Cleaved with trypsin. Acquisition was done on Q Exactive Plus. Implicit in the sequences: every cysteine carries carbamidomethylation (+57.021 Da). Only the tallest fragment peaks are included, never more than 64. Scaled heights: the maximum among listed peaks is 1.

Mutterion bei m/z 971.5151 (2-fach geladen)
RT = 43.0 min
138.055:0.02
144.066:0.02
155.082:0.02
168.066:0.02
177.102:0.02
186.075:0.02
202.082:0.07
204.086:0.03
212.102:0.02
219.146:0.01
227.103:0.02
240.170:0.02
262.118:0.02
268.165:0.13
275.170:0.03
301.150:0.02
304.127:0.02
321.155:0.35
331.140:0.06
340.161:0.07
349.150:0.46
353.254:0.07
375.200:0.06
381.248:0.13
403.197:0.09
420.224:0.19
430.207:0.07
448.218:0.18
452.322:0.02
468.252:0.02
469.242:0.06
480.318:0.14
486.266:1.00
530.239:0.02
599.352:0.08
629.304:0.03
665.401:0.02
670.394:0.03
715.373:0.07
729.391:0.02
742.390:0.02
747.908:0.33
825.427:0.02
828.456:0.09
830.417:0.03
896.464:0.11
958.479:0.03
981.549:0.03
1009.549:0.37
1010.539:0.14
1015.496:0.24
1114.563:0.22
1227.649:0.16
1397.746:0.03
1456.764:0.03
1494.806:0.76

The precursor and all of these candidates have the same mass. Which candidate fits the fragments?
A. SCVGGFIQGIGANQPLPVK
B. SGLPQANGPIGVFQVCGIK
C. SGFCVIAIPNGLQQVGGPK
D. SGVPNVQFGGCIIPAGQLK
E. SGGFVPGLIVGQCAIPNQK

Option: E; peptide: SGGFVPGLIVGQCAIPNQK. Number of matched b and y ions: 0 for A, 0 for B, 0 for C, 0 for D and 18 for E.

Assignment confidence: 99%
Ion assignments:
PG internal 155.08
b_3 202.08
PN internal 212.10
GGF internal 262.12
PGL internal 268.17
y_2 275.17
a_4 321.16
b_4-18 331.14
PNQ internal 340.16
b_4 349.15
PGLI internal 381.25
a_5 420.22
b_5-18 430.21
b_5 448.22
y_4-18 468.25
y_4-17 469.24
PGLIV internal 480.32
y_4 486.27
y_5 599.35
y_6 670.39
b_8 715.37
y_14^2 747.91
b_9 828.46
y_7 830.42
y_8 958.48
y_9 1015.50
y_10 1114.56
y_11 1227.65
y_13 1397.75
b_15 1456.76
y_14 1494.81